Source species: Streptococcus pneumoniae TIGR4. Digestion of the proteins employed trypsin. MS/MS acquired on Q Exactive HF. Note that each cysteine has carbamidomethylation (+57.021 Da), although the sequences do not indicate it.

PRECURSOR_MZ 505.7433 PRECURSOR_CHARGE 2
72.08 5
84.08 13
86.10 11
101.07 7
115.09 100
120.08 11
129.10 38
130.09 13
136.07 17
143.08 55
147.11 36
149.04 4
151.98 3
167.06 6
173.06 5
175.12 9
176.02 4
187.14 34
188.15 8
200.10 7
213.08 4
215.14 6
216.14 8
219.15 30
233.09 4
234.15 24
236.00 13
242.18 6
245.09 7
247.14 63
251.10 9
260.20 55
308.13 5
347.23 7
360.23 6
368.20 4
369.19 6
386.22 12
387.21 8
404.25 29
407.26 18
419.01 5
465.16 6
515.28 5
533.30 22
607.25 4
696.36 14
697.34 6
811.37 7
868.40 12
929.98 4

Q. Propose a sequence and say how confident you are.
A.
- AAGDYEGLSK - 99%

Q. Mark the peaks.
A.
115.09  a2
143.08  b2
147.11  y1
404.25  y4
533.30  y5
136.07  imm. Y
696.36  y6
130.09  y1-NH3
84.08  imm. K-NH3
868.40  y8
86.10  imm. L/I
216.14  y2-H2O
200.10  b3
347.23  y3
811.37  y7
515.28  y5-H2O
173.06  GD internal